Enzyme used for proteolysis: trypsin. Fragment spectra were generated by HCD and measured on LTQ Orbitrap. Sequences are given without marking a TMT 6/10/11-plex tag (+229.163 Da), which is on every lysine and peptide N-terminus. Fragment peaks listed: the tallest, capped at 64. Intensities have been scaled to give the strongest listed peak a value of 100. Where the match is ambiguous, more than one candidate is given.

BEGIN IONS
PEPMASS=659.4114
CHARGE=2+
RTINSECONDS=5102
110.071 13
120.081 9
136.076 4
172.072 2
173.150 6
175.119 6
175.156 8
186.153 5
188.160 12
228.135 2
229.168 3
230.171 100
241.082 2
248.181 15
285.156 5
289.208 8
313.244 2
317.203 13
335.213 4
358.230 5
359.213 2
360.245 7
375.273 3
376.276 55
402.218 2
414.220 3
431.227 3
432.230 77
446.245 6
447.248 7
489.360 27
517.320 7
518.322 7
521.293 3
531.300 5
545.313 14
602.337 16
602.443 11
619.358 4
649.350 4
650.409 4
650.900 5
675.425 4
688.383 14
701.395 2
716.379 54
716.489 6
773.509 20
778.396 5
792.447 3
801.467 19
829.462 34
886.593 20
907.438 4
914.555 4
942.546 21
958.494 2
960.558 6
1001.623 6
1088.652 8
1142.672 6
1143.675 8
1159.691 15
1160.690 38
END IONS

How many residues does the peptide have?
8 amino acid residues.

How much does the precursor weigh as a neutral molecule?
First m/z − 1.00728, then × 2: 1316.808 Da.

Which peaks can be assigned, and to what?
mz,ion
230.171,intact tag
432.230,b2+
376.276,y1+
716.379,b5+
829.462,b6+
489.360,y2+
942.546,b7+
886.593,y6+
773.509,y5+
801.467,a6+
602.337,b4+
688.383,a5+
545.313,b3+
317.203,b1+
602.443,y3+
289.208,a1+
517.320,a3+
716.489,y4+
1001.623,y7+
285.156,internal LGN
650.900,precursor-NH3++
650.409,precursor-H2O++
914.555,a7+
414.220,b2-H2O+
228.135,internal NL
172.072,internal GN

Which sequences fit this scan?
1) SDLGNLLK (0.99)